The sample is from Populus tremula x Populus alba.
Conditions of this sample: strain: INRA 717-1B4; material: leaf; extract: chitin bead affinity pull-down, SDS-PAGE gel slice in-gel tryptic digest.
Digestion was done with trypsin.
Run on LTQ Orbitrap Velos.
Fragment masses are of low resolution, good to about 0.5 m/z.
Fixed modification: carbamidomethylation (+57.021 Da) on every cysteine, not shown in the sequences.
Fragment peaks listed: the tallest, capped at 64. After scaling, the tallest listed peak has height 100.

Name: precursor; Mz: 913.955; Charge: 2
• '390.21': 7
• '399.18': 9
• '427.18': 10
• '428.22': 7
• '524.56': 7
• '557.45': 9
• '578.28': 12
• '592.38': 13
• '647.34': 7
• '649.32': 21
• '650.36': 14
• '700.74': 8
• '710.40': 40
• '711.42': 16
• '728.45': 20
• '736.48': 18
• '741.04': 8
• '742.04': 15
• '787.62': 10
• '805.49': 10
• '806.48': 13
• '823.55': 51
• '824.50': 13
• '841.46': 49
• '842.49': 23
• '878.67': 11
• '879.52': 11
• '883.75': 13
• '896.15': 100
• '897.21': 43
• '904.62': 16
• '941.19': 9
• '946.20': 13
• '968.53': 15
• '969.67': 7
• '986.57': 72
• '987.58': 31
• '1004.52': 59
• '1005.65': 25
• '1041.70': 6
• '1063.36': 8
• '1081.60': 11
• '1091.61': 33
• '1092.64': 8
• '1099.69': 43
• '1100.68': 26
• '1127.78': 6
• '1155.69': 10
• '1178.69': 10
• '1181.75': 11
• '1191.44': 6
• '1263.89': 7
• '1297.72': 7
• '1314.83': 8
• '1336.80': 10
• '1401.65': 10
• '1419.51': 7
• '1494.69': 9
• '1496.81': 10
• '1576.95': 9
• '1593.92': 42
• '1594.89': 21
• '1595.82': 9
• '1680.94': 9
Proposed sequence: [Gln->pyro-Glu]-QSDISTLLYSSGTTGVSK (99%)
Formula: C78H127N19O31 | Calculated monoisotopic mass: 1825.8945 Da | Intensity explained: 62% | Bond coverage: 12 of 17 | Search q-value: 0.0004 | Residues the ladder does not order: Q1-I4, S5-L7
Peak labels:
390.21 → y4
399.18 → a4
427.18 → b4
592.38 → y6
649.32 → y7
710.40 → b7-H2O
728.45 → b7
736.48 → y8
805.49 → y9-H2O
806.48 → y9-NH3
823.55 → y9
841.46 → b8
842.49 → b8 isotope
968.53 → y10-H2O
969.67 → y10-H2O isotope
986.57 → y10
987.58 → y10 isotope
1004.52 → b9
1005.65 → b9 isotope
1081.60 → y11-H2O
1091.61 → b10
1092.64 → b10 isotope
1099.69 → y11
1100.68 → y11 isotope
1178.69 → b11
1336.80 → b13
1494.69 → b15
1496.81 → y15-NH3
1593.92 → b16
1594.89 → b16 isotope
1680.94 → b17